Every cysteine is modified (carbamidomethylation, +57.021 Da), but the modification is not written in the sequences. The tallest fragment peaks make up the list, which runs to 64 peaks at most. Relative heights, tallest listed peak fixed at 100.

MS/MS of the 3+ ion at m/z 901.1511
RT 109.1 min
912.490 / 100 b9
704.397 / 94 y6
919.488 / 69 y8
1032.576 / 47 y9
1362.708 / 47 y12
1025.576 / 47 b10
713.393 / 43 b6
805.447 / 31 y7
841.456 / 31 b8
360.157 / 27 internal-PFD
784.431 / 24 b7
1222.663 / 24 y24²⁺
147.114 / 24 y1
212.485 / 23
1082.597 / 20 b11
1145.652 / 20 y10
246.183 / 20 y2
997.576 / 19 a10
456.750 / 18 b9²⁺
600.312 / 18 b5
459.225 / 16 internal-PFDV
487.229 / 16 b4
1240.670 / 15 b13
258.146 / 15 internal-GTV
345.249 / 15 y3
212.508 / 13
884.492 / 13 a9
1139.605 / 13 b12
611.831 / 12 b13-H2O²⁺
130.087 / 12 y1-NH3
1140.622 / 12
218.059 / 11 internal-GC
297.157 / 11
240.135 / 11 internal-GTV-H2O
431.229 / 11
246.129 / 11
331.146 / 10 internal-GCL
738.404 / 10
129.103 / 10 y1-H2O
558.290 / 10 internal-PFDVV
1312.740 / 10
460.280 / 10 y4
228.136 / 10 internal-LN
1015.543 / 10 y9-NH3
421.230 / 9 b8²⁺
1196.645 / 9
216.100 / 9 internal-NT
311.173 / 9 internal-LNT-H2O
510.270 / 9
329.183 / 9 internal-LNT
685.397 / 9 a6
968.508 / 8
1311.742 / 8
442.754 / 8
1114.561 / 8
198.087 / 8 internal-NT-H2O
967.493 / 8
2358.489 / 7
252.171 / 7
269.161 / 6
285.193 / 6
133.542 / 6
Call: TRNDLIAGAIGGTVGCLLNTPFDVVK, very strong, 99%
PTMs: only the fixed ones; Calculated mass: 2700.4269 Da; Explained intensity: 84%; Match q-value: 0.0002; Species: Saccharomyces cerevisiae; Measured neutral mass: 2700.431 Da; Residues the ladder does not order: T1-R2, N3-D4, G15-C16, P21-F22

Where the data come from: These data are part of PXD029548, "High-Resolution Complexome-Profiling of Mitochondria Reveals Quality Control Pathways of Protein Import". Biological source: Saccharomyces cerevisiae. Mitochondria (1 mg) isolated by differential centrifugation, solubilised in 1% digitonin, separated by blue native gradient PAGE, cryo-sliced (300 µm); slices digested and analysed by LC-MS/MS on an Orbitrap Exploris 480. Sample details: material: isolated mitochondria; extract: digitonin-solubilised protein complexes, blue native gel slice; fraction: gel slice 113. Proteolysis: trypsin. The mass spectrometer used for acquisition was Orbitrap Exploris 480.